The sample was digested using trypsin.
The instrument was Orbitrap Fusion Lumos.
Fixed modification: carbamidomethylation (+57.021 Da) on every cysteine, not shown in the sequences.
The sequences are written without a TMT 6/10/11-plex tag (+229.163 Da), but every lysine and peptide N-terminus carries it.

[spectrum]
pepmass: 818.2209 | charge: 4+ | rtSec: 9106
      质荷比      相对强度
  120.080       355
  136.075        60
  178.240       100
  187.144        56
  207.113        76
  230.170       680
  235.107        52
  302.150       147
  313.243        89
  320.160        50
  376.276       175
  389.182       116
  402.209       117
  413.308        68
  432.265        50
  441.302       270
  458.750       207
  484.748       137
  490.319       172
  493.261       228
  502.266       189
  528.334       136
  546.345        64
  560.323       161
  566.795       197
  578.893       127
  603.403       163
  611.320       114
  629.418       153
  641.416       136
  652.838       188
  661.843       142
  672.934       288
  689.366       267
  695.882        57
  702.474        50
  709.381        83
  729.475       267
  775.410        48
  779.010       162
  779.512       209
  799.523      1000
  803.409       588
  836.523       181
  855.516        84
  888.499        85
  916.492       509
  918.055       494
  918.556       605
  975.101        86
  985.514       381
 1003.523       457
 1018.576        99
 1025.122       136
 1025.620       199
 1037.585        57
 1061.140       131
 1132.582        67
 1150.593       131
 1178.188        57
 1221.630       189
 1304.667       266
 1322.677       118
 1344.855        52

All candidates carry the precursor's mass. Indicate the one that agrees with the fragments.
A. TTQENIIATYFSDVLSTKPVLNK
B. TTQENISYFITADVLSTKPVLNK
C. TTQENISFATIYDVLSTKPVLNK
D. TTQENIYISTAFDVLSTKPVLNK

C, which is TTQENISFATIYDVLSTKPVLNK.

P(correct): 99%
Peak assignments: imm(F) (120.080), imm(Y) (136.075), SF-CO internal (207.113), intact tag (230.170), SF internal (235.107), FAT-H2O internal (302.150), FAT internal (320.160), y1 (376.276), b2 (432.265), y2 (490.319), STK-H2O internal (528.334), STK internal (546.345), b3 (560.323), y6(2+) (578.893), y3 (603.403), y7(2+) (629.418), y8(2+) (672.934), b4 (689.366), y4 (702.474), y9(2+) (729.475), a5 (775.410), y10(2+) (779.010), y10(2+) isotope (779.512), y5 (799.523), b5 (803.409), y11(2+) (836.523), a6 (888.499), b6 (916.492), y12(2+) (918.055), y12(2+) isotope (918.556), b7-H2O (985.514), b7 (1003.523), y14(2+) (1025.122), y14(2+) isotope (1025.620), b8-H2O (1132.582), b8 (1150.593), b9 (1221.630), b10-H2O (1304.667), b10 (1322.677), y8 (1344.855)